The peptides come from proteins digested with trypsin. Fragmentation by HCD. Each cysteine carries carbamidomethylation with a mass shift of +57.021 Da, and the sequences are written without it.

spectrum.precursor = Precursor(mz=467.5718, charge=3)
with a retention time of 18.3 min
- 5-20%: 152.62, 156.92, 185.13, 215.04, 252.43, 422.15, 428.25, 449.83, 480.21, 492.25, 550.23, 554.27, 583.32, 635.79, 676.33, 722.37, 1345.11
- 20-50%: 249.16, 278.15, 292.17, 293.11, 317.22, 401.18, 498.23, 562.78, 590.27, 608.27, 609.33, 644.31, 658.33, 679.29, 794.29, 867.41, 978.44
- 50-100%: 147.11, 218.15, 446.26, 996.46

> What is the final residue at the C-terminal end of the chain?
Lysine, written K.

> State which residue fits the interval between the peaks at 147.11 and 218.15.
Observed difference: 71.04. Matching residue: alanine (A). Residue mass: 71.04.

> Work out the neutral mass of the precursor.
1399.694 Da, i.e. (m/z − 1.00728) × 3.

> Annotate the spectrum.
147.11: y1, 218.15: y2, 317.22: y3, 446.26: y4, 609.33: y5, 867.41: y7, 996.46: y8, 562.78: y9²⁺, 644.31: y10²⁺, 428.25: y4-H2O, 978.44: y8-H2O, 554.27: y9-NH3²⁺, 635.79: y10-NH3²⁺, 249.16: a2, 292.17: internal YK, 293.11: internal EY

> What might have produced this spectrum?
LYKEEEYEVAK (0.99)

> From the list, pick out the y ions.
y1, y2, y3, y4, y5, y7, y8, y9 and y10.

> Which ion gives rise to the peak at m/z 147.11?
The ion observed at m/z 147.11 is y1. It represents the last residue (K), charge 1+.